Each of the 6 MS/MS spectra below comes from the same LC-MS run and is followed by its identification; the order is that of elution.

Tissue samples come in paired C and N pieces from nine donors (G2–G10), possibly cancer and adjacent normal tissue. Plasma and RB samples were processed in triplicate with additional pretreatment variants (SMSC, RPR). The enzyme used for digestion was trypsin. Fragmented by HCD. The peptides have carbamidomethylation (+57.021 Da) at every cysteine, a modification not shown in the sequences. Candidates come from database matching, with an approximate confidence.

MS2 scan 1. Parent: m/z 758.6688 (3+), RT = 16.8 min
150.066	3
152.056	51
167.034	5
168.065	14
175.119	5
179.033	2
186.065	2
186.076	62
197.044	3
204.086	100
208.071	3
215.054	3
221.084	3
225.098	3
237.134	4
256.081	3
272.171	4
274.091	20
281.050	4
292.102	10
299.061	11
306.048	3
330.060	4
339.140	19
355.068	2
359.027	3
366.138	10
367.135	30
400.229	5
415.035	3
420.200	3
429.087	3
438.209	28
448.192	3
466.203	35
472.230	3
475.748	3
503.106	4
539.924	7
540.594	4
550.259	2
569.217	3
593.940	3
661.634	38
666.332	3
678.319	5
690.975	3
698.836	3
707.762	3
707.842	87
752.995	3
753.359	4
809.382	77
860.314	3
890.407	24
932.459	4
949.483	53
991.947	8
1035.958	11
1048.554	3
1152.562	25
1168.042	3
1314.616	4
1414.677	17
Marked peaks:
175.119  y1
272.171  y2
400.229  y3
666.332  y5
753.359  y6
949.483  y8
1048.554  y9
367.135  b4
466.203  b5
932.459  y8-NH3
448.192  b5-H2O
339.140  a4
438.209  a5
168.065  oxonium HexNAc-2H2O
186.076  oxonium HexNAc-H2O
204.086  oxonium HexNAc
274.091  oxonium NeuAc-H2O
292.102  oxonium NeuAc
366.138  oxonium HexHexNAc
472.230  Y0 3+
539.924  Y1 3+
707.842  Y0 2+
809.382  Y1 2+
1414.677  Y0
225.098  internal-SH
237.134  internal-HV
550.259  internal-PVSHE
678.319  internal-PVSHEQ
Call: GGDHVPVS(O-HexNAc2Hex1NeuAc1)HEQPR 90%

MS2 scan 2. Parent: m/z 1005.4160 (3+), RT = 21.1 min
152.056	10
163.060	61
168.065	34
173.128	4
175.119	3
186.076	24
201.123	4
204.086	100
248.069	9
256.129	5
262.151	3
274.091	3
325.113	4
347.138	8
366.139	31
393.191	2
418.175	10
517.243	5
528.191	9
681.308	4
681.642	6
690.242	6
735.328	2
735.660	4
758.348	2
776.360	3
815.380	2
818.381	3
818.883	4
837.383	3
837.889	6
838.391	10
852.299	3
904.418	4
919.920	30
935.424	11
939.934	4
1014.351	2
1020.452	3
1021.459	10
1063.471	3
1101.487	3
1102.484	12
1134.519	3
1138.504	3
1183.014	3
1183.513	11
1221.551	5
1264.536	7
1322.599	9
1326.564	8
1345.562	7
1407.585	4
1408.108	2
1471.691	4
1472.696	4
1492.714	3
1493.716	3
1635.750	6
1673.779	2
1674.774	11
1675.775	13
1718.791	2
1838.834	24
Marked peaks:
175.119  y1
262.151  y2
393.191  y3
248.069  b2
347.138  b3
418.175  b4
517.243  b5
776.360  b8
904.418  b9
1102.484  y10-NH3
758.348  b8-H2O
168.065  oxonium HexNAc-2H2O
186.076  oxonium HexNAc-H2O
204.086  oxonium HexNAc
366.139  oxonium HexHexNAc
528.191  oxonium Hex2HexNAc
681.308  Y2 3+
735.328  Y3 3+
818.381  Y0 2+
919.920  Y1 2+
1021.459  Y2 2+
1183.513  Y4 2+
1264.536  Y5 2+
1635.750  Y0
1838.834  Y1
173.128  internal-VT-CO
201.123  internal-VT
681.642  Y2 3+ isotope
735.660  Y3 3+ isotope
818.883  Y0 2+ isotope
Call: SCVAVTSAQPQNMSR, glycosylated (about 1378 Da of glycan, composition uncertain) 90%

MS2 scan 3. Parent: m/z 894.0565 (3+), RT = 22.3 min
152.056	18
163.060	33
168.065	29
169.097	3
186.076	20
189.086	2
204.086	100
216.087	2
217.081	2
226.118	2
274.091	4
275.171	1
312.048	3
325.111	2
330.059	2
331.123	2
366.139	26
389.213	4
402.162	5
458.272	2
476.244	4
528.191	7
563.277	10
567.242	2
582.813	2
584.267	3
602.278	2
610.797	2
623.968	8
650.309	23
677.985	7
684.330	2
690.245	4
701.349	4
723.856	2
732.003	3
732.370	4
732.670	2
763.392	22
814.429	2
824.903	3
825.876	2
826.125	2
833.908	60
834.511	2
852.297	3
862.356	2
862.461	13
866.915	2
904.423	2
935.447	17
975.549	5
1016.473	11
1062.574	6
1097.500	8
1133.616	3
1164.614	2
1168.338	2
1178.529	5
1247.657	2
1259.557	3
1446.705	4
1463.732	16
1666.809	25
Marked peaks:
275.171  y2
389.213  y3
476.244  y4
563.277  y5
650.309  y6
763.392  y7
862.461  y8
975.549  y9
1062.574  y10
1133.616  y11
1247.657  y12
217.081  b2
331.123  b3
402.162  b4
602.278  b6
701.349  b7
814.429  b8
584.267  b6-H2O
189.086  a2
168.065  oxonium HexNAc-2H2O
186.076  oxonium HexNAc-H2O
204.086  oxonium HexNAc
366.139  oxonium HexHexNAc
528.191  oxonium Hex2HexNAc
623.968  Y2 3+
677.985  Y3 3+
732.003  Y4 3+
732.370  Y0 2+
833.908  Y1 2+
935.447  Y2 2+
1016.473  Y3 2+
1097.500  Y4 2+
1178.529  Y5 2+
1463.732  Y0
1666.809  Y1
Call: SENASLVLSSSNQK with an N-glycan of about 1216 Da, composition not settled 90%

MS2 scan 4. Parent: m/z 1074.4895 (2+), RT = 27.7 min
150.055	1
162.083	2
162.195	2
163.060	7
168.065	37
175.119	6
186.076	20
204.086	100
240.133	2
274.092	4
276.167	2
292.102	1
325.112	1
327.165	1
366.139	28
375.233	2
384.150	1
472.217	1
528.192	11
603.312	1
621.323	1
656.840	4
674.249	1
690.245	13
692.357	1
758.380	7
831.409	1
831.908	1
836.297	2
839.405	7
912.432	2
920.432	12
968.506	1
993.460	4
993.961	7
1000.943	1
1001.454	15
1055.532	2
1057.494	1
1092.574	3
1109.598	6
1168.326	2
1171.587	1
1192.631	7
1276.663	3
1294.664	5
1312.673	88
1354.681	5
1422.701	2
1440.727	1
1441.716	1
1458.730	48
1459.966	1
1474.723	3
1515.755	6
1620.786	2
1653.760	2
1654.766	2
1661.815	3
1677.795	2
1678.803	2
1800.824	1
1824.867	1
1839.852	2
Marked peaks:
175.119  y1
276.167  y2
375.233  y3
621.323  b6
240.133  b3-H2O
327.165  b4-H2O
603.312  b6-H2O
168.065  oxonium HexNAc-2H2O
186.076  oxonium HexNAc-H2O
204.086  oxonium HexNAc
366.139  oxonium HexHexNAc
528.192  oxonium Hex2HexNAc
656.840  Y1 2+
758.380  Y2 2+
831.409  Y2+Fuc 2+
839.405  Y3 2+
920.432  Y4 2+
1001.454  Y5 2+
1109.598  Y0
1312.673  Y1
1458.730  Y1+Fuc
1515.755  Y2
1661.815  Y2+Fuc
1677.795  Y3
1839.852  Y4
831.908  Y2+Fuc 2+ isotope
1678.803  Y3 isotope
Call: GSLSYLNVTR plus an N-glycan near 1038 Da; its composition is open 90%

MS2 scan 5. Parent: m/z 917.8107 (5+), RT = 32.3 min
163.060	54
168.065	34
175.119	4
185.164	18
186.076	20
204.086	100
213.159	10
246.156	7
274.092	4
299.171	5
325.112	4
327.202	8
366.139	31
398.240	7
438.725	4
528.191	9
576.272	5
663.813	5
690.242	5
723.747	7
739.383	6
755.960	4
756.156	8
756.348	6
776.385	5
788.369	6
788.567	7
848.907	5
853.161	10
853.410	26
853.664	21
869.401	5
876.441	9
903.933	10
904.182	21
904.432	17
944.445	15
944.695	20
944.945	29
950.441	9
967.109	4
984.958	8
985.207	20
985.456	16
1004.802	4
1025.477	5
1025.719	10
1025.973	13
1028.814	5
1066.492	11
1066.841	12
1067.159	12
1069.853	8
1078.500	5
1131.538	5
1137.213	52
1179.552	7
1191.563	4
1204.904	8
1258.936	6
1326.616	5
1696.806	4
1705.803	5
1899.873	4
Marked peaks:
175.119  y1
246.156  y2
739.383  y7
876.441  y8
438.725  y8 2+
1078.500  y10
1179.552  y11
1326.616  y12
663.813  y12 2+
869.401  y15 2+
213.159  b2
327.202  b3
398.240  b4
185.164  a2
168.065  oxonium HexNAc-2H2O
186.076  oxonium HexNAc-H2O
204.086  oxonium HexNAc
366.139  oxonium HexHexNAc
528.191  oxonium Hex2HexNAc
853.161  Y1 4+
903.933  Y2 4+
944.445  Y3 4+
984.958  Y4 4+
1025.477  Y5 4+
1137.213  Y1 3+
1204.904  Y2 3+
299.171  internal-LNA
853.410  Y1 4+ isotope
853.664  Y1 4+ 2nd isotope
904.182  Y2 4+ isotope
904.432  Y2 4+ 2nd isotope
944.695  Y3 4+ isotope
944.945  Y3 4+ 2nd isotope
985.207  Y4 4+ isotope
985.456  Y4 4+ 2nd isotope
1025.719  Y5 4+ isotope
1025.973  Y5 4+ 2nd isotope
Call: VLNAIEDNGLKN(HexNAc2Hex6)STFTYFTSDHGGHLEAR 90%

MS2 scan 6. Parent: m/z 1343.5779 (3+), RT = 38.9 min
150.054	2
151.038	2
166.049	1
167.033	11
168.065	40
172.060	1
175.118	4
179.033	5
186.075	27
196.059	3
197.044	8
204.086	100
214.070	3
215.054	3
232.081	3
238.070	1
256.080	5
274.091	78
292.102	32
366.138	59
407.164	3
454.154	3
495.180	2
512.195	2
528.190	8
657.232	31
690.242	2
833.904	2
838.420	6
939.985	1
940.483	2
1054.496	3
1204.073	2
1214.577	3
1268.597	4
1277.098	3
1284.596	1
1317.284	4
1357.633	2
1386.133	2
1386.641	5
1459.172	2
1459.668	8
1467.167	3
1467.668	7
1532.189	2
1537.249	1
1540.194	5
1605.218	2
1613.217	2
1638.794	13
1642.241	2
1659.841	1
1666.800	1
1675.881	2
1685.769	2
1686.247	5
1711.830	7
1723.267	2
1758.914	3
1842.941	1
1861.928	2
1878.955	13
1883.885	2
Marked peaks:
175.118  y1
838.420  y6
1054.496  y8
168.065  oxonium HexNAc-2H2O
186.075  oxonium HexNAc-H2O
204.086  oxonium HexNAc
274.091  oxonium NeuAc-H2O
292.102  oxonium NeuAc
366.138  oxonium HexHexNAc
512.195  oxonium HexHexNAcFuc
528.190  oxonium Hex2HexNAc
657.232  oxonium HexHexNAcNeuAc
939.985  Y1 2+
1284.596  Y5 2+
1675.881  Y0
1878.955  Y1
940.483  Y1 2+ isotope
Call: VLPVN(HexNAc4Hex5Fuc1NeuAc2)VTDYCQLVR isolated at M+2 90%